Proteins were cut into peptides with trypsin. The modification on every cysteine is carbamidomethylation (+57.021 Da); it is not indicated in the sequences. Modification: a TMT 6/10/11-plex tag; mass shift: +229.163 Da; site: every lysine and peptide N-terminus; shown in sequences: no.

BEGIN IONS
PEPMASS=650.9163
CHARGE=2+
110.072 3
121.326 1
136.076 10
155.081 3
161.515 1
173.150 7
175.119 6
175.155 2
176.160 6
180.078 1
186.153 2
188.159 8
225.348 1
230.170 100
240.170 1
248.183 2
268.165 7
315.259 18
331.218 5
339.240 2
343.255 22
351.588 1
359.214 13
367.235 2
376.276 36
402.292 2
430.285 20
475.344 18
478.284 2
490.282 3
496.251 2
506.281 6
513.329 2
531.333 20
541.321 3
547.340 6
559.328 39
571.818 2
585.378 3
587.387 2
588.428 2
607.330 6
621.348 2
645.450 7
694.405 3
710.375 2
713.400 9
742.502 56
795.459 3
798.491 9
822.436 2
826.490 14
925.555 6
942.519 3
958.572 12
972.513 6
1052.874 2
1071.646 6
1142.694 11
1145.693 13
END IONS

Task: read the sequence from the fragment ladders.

The precursor's neutral mass is 1299.818 Da, given m/z 650.9163 and charge 2+.

y-ion ladder, read starting at the C-terminus, from H2O plus a proton (19.018):
y1 376.276: +357.258 = K(+229.16)
y2 475.344: +99.068 = V
y3 588.428: +113.084 = L/I
y4 645.450: +57.022 = G
y5 742.502: +97.052 = P
y7 958.572: +216.070 = a gap that fits D + T, or E + S (order open)
Delta (MH+ - last y): 342.25 = L/I with the terminal +229.16

From the N-terminus, the b series, with one proton (1.007) as its origin:
b1 343.255: +342.248 = L/I with the terminal +229.16
b2 430.285: +87.030 = S
b3 559.328: +129.043 = E
b5 713.400: +154.072 = a gap that fits G + P (order open)
b6 826.490: +113.090 = L/I
b7 925.555: +99.065 = V
From: last b ion; to: whole peptide (MH+ - H2O); difference: 357.26 = K(+229.16)

So the match is LSEPGLVK, and its mass works out to 1299.817 Da. These steps cannot tell L from I.

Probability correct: 99%
Annotated peaks:
int PG	155.081
whole tag	230.170
int PGL	268.165
a1	315.259
b1	343.255
int PGLV	367.235
y1	376.276
a2	402.292
b2	430.285
y2	475.344
a3	531.333
b3-18	541.321
b3	559.328
y3	588.428
y4	645.450
b5	713.400
y5	742.502
a6	798.491
b6	826.490
b7	925.555
y7	958.572